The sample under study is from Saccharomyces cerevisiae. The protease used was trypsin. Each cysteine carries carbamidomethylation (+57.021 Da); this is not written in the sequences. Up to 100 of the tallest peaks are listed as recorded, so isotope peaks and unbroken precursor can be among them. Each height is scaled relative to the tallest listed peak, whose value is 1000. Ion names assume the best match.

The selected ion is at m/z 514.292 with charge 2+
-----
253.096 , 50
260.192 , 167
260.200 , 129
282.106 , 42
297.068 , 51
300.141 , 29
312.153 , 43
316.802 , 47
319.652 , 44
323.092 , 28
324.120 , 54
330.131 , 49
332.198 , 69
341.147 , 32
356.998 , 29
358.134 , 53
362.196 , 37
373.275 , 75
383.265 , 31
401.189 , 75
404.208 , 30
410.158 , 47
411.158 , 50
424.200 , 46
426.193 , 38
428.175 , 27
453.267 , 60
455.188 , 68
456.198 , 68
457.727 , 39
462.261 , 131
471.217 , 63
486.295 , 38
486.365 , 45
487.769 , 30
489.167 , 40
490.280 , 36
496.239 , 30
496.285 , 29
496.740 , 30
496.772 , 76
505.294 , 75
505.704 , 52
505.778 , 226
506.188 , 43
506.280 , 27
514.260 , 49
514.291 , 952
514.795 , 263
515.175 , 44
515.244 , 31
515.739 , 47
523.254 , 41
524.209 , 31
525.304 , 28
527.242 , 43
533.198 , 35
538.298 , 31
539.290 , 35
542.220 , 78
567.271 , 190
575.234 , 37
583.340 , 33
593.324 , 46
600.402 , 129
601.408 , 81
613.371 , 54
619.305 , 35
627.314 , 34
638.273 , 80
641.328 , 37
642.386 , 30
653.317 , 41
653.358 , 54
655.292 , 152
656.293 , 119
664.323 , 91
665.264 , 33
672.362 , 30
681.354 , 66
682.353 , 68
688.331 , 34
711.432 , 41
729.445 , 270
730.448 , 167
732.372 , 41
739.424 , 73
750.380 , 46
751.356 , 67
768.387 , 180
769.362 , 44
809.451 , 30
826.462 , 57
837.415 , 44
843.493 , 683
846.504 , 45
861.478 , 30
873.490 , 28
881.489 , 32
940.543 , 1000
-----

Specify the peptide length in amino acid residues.
Residue count: 9.

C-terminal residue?
The residue is lysine (K).

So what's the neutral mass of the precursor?
It is 1026.569 Da, since (m/z − 1.00728) × 2 gives that value.

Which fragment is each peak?
260.200: y2, 373.275: y3, 486.365: y4, 600.402: y5, 729.445: y6, 843.493: y7, 940.543: y8, 428.175: b4, 542.220: b5, 655.292: b6, 768.387: b7, 881.489: b8, 711.432: y6-H2O, 826.462: y7-NH3, 462.261: y8-NH3++, 282.106: b3-NH3, 410.158: b4-H2O, 411.158: b4-NH3, 524.209: b5-H2O, 638.273: b6-NH3, 750.380: b7-H2O, 751.356: b7-NH3, 505.294: p-H2O++, 505.778: p-NH3++, 514.291: p++, 341.147: PNE internal, 358.134: NEN internal, 455.188: PNEN internal, 471.217: NENL internal, 681.354: PNENLL internal, 506.280: p-NH3++ iso1, 514.795: p++ iso1, 601.408: y5 iso1, 656.293: b6 iso1, 730.448: y6 iso1

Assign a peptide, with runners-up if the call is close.
1) SPNENLLIK: 99%

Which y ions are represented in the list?
y2, y3, y4, y5, y6, y7 and y8.

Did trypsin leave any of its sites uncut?
Zero.

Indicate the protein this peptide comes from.
Triacylglycerol lipase 5 (TGL5, Q12043), residues 255 to 263.